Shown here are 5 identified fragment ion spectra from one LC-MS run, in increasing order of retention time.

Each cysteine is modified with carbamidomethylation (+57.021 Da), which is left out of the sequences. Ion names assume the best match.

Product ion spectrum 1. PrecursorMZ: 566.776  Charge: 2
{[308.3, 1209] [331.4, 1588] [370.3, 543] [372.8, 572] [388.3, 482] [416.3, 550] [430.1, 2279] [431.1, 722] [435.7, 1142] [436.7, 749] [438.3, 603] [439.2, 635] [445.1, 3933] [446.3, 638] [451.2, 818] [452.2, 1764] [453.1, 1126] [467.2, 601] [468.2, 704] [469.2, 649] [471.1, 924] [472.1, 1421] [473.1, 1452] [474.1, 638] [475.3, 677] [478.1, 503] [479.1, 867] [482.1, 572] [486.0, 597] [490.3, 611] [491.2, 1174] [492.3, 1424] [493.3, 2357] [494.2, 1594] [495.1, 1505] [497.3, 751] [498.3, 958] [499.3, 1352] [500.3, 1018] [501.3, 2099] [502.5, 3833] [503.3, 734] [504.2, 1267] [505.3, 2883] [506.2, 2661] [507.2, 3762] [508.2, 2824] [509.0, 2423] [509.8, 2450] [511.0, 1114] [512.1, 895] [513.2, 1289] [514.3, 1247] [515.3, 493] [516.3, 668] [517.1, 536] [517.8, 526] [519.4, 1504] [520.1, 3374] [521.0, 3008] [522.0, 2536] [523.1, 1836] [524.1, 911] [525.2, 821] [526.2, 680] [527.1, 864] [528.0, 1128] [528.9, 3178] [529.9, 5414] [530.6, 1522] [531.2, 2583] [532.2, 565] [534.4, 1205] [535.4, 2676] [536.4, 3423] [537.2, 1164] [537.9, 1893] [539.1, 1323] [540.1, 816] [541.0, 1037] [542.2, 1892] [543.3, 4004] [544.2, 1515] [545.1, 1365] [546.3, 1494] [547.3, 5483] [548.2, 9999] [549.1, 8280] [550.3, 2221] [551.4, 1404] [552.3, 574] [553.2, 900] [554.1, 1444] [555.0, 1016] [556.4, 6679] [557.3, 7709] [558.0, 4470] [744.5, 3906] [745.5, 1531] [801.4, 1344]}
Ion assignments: {"331.4": "y2 +RR", "388.3": "b3 +QCV", "558.0": "prec-H2O(2+)"}
Candidates, best first:
  QCVNHYRR [90%]
Modified residues: only the fixed ones; Chemical formula: C46H73N19O13S; From protein: Lysine-specific demethylase 5A (KDM5A, P29375); Protein positions: 597-604; Protein's organism: Homo sapiens

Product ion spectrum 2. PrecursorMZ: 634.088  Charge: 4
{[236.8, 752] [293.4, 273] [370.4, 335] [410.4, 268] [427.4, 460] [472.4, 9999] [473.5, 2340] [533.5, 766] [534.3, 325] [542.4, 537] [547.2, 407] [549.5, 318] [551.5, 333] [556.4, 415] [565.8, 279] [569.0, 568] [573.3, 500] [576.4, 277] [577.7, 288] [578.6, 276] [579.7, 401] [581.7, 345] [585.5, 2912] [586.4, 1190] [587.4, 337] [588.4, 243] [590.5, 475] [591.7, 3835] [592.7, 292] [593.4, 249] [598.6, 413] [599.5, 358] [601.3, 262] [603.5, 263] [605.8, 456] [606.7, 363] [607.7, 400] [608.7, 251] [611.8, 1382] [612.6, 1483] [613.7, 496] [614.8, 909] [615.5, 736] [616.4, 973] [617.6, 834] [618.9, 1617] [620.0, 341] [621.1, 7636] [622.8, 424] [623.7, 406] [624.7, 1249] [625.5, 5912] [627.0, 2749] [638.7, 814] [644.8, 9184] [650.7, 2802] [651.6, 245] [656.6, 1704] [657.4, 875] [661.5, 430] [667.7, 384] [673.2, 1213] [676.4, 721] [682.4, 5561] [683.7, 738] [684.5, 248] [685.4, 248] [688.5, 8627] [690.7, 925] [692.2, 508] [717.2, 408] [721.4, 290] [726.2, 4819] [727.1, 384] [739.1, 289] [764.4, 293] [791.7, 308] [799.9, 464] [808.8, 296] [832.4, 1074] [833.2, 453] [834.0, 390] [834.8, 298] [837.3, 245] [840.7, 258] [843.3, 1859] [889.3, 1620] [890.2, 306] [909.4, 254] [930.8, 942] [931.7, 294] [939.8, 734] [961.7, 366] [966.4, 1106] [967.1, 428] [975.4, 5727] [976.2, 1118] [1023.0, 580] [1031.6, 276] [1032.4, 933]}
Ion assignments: {"472.4": "y4", "585.5": "y5 +I", "656.6": "y6 +A", "690.7": "b13(2+)", "726.2": "b14(2+) +A", "832.4": "b16(2+) +PD", "889.3": "b17(2+) +N", "627.0": "b18(3+) +T", "975.4": "b19(2+) +A", "650.7": "b19(3+)", "688.5": "b20(3+) +I", "930.8": "b18-H2O(2+)", "473.5": "y4 isotope", "586.4": "y5 isotope", "657.4": "y6 isotope"}
Candidates, best first:
  LLSDHSKPTAETVAPDNTAIPSLR [90%]
Modified residues: none; Chemical formula: C109H181N31O38; From protein: SPARC-like protein 1 (SPARCL1, Q14515); Protein positions: 23-46; Protein's organism: Homo sapiens

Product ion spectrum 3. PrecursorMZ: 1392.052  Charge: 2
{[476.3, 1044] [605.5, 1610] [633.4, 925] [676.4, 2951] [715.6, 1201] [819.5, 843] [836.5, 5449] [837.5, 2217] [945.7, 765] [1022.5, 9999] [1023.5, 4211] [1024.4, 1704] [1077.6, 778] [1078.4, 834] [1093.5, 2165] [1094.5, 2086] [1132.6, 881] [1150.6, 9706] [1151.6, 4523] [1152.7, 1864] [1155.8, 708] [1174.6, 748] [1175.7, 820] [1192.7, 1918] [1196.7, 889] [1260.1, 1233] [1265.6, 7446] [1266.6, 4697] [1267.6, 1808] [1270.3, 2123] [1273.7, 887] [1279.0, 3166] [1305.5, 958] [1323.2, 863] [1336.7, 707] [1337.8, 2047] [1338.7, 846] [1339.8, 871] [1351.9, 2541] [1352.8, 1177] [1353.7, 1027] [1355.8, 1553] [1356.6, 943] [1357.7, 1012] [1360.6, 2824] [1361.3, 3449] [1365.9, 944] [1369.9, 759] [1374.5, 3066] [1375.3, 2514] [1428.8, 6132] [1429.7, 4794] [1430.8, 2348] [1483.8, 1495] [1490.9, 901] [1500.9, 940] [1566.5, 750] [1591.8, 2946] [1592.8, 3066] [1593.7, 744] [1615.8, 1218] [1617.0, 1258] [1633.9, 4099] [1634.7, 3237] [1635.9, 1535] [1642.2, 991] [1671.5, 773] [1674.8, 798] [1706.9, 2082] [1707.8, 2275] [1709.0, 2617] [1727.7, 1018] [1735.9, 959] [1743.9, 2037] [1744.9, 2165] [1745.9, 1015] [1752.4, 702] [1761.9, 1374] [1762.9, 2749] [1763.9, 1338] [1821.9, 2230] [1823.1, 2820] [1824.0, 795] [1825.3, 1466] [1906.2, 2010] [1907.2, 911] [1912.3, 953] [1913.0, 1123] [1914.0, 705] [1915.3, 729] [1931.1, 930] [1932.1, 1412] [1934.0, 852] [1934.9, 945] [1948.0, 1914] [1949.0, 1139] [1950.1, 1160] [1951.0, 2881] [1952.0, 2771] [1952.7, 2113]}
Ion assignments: {"476.3": "y4", "605.5": "y5 +E", "676.4": "y6 +A", "836.5": "y7 +C", "1022.5": "y8 +W", "1093.5": "y9 +A", "1150.6": "y10 +G", "1265.6": "y11 +D", "1428.8": "y12 +Y", "1591.8": "y13 +Y", "1821.9": "y15 +DD", "1279.0": "y22(2+)", "1077.6": "b10", "1192.7": "b11 +D", "1633.9": "b14 +YYD", "1761.9": "b16 +GA", "1948.0": "b17 +W", "945.7": "b9-NH3", "1174.6": "b11-H2O", "1615.8": "b14-H2O", "633.4": "a6", "837.5": "y7 isotope", "1023.5": "y8 isotope", "1151.6": "y10 isotope", "1266.6": "y11 isotope", "1429.7": "y12 isotope", "1592.8": "y13 isotope", "1617.0": "b14-H2O isotope", "1634.7": "b14 isotope", "1823.1": "y15 isotope", "1949.0": "b17 isotope"}
Candidates, best first:
  LNM[Oxidation]QTGATEDDYYDGAWCAEDDAR [99%]
Modified residues: oxidation on M3; Chemical formula: C114H163N31O47S2; From protein: Adipocyte enhancer-binding protein 1 (AEBP1, Q8IUX7); Protein positions: 417-440; Protein's organism: Homo sapiens

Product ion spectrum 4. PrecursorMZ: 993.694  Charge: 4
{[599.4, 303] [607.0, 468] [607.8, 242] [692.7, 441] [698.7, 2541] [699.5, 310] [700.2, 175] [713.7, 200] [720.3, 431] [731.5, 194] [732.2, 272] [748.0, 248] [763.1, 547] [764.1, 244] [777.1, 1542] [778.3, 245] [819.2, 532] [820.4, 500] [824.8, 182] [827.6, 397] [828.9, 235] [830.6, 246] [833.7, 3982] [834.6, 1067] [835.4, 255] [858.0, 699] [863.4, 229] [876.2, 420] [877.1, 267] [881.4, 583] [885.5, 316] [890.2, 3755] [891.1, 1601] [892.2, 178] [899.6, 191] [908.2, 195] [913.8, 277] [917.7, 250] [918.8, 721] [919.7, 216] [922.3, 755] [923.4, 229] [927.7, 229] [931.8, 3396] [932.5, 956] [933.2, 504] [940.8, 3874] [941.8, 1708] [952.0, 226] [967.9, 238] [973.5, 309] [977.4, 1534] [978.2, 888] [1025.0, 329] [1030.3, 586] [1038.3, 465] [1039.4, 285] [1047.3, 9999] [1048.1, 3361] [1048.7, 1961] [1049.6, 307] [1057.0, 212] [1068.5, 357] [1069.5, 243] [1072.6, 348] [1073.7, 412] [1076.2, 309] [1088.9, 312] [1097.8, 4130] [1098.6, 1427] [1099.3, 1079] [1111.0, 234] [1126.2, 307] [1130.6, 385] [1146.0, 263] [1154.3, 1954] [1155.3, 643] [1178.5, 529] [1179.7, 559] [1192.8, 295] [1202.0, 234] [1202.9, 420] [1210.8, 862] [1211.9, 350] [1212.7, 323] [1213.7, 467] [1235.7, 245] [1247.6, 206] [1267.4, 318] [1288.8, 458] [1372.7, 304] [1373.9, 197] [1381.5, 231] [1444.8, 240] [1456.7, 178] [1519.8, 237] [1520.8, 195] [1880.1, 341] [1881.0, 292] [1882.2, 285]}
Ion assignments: {"599.4": "y6", "1068.5": "y10", "1047.3": "y20(2+)", "698.7": "y20(3+)", "1097.8": "y21(2+) +T", "1154.3": "y22(2+) +I", "1210.8": "y23(2+) +L", "885.5": "b8", "777.1": "b13(2+)", "833.7": "b14(2+) +L", "890.2": "b15(2+) +I", "940.8": "b16(2+) +T", "1048.1": "b28(3+)", "1069.5": "y10 isotope"}
Candidates, best first:
  SGYEFADDRHTCILITPPANPCEDGSHTCAPAGQAR [90%]
Modified residues: only the fixed ones; Chemical formula: C165H251N51O58S3; From protein: Nidogen-2 (NID2, Q14112); Protein positions: 831-866; Protein's organism: Homo sapiens

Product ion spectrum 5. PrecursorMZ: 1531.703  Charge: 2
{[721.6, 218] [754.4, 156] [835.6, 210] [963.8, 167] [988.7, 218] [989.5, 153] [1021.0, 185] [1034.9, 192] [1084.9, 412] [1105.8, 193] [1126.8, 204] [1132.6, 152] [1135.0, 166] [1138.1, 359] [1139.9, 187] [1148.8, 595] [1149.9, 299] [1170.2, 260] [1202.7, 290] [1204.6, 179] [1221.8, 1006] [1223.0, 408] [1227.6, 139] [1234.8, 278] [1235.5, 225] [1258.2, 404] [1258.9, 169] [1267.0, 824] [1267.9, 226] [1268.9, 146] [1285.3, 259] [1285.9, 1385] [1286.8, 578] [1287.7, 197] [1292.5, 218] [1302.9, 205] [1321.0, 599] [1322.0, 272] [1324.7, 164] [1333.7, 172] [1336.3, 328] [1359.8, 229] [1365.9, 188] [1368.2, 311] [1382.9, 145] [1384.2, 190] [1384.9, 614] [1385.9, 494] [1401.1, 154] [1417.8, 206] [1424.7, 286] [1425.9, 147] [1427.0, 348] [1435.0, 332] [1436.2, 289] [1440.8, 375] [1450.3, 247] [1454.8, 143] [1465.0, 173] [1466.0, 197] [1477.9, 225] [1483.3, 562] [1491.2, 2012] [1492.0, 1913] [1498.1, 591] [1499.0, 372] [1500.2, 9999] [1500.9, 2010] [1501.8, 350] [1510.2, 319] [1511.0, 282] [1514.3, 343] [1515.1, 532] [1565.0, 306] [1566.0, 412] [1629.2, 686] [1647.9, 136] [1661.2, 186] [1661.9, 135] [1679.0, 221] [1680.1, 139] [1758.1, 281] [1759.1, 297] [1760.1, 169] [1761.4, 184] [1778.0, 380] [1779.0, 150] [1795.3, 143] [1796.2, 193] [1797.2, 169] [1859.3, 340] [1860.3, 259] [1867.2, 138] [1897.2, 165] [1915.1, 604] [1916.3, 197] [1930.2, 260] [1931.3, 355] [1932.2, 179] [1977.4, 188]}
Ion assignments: {"721.6": "y6", "835.6": "y7 +N", "1148.8": "y10 +NAQ", "1285.9": "y11 +H", "1384.9": "y12 +V", "1498.1": "y13 +L", "1629.2": "y14 +M", "1758.1": "y15 +E", "1859.3": "y16 +T", "1930.2": "y17 +A", "1267.0": "y22(2+)", "1566.0": "b14", "1679.0": "b15 +L", "1778.0": "b16 +V", "1915.1": "b17 +H", "988.7": "b9-NH3", "1417.8": "b13-NH3", "1149.9": "y10 isotope", "1286.8": "y11 isotope", "1385.9": "y12 isotope", "1499.0": "y13 isotope", "1680.1": "b15 isotope", "1759.1": "y15 isotope", "1779.0": "b16 isotope", "1860.3": "y16 isotope", "1916.3": "b17 isotope", "1931.3": "y17 isotope"}
Candidates, best first:
  TNISDEESEQATEMLVHNAQNLM[Oxidation]QSVK [99%]
Modified residues: oxidation on M23; Chemical formula: C124H204N36O50S2; From protein: Vinculin (VCL, P18206); Protein positions: 1077-1103; Protein's organism: Homo sapiens

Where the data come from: Biological source: Homo sapiens. Sample conditions: material: carotid atherosclerotic plaque tissue; clinical group: carotid atherosclerosis; method: SDS-PAGE in-gel tryptic digest, label-free LC-MS/MS; fraction: gel band 4. Digestion was done with trypsin. These are CID spectra. Fragment masses are of low resolution, good to about 0.5 m/z.